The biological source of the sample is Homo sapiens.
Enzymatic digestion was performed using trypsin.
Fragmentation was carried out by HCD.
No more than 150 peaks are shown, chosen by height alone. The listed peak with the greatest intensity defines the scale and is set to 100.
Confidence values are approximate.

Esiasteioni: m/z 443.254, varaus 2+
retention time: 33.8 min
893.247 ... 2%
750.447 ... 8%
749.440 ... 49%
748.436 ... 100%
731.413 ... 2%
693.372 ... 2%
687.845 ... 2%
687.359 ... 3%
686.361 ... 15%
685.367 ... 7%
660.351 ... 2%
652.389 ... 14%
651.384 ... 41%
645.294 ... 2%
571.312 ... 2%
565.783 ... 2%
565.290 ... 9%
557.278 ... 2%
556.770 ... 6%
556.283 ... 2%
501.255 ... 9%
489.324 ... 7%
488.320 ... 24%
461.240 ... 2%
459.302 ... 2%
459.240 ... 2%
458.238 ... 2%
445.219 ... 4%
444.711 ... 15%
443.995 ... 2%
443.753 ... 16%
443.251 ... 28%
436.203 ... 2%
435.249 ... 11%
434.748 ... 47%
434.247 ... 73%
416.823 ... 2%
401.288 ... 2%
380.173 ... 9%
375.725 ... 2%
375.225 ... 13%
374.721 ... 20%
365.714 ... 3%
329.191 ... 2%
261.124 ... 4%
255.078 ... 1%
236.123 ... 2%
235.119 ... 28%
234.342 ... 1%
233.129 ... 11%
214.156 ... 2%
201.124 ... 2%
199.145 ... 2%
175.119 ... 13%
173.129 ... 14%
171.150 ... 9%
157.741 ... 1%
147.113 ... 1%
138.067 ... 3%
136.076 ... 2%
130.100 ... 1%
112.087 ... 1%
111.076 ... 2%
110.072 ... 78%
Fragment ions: 110.072: imm. H, 111.076: imm. H+i, 112.087: imm. R-NH3, 136.076: imm. Y, 173.129: int(SI-CO), 175.119: y_1, 201.124: int(SI), 233.129: int(PY-CO), 235.119: b_2, 236.123: b_2+i, 261.124: int(PY), 365.714: y_6-H2O(2+), 374.721: y_6(2+), 375.225: y_6(2+)+i, 375.725: y_6(2+)+2i, 380.173: b_3-H2O, 401.288: y_3, 434.247: precursor-H2O(2+), 434.748: precursor-H2O(2+)+i, 435.249: precursor-H2O(2+)+2i, 443.251: precursor(2+), 443.753: precursor(2+)+i, 461.240: int(PYSI), 488.320: y_4, 489.324: y_4+i, 651.384: y_5, 652.389: y_5+i, 693.372: b_6-H2O, 731.413: y_6-NH3, 748.436: y_6, 749.440: y_6+i, 750.447: y_6+2i
Putative peptide: HPYSIIR (99%)
PTMs: none; Theoretical neutral mass: 884.4868 Da; Source protein: Vascular endothelial growth factor D (VEGFD, O43915); Residues: 198-204; Protein's organism: Homo sapiens